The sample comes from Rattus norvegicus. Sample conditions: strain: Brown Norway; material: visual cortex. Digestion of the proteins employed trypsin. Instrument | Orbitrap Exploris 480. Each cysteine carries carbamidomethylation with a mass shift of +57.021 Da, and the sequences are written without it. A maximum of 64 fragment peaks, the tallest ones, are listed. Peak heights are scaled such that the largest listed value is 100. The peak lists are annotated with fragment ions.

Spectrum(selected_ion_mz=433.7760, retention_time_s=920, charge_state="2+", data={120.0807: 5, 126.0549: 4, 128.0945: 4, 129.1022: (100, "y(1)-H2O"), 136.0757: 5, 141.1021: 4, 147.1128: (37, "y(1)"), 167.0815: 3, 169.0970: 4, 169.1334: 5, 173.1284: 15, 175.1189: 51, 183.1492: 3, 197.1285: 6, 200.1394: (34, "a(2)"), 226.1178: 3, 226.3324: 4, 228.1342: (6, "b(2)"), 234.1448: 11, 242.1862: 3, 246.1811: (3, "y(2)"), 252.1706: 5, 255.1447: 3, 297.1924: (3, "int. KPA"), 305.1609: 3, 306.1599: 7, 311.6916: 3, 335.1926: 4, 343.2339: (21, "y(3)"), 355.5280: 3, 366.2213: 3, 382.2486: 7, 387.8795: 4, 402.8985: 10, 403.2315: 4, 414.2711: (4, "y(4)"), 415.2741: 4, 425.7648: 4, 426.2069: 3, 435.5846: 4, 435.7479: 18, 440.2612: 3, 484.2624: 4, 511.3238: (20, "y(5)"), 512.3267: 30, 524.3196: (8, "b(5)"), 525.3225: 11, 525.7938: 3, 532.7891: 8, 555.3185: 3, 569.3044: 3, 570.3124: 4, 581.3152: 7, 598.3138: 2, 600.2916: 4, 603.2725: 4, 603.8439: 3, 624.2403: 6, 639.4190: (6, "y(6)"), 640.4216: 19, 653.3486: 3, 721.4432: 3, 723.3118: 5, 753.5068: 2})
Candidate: NLKPAPVK, 0.99
Modified residues: none
Bonds covered: 6 of 7
Order taken from the database: N1-L2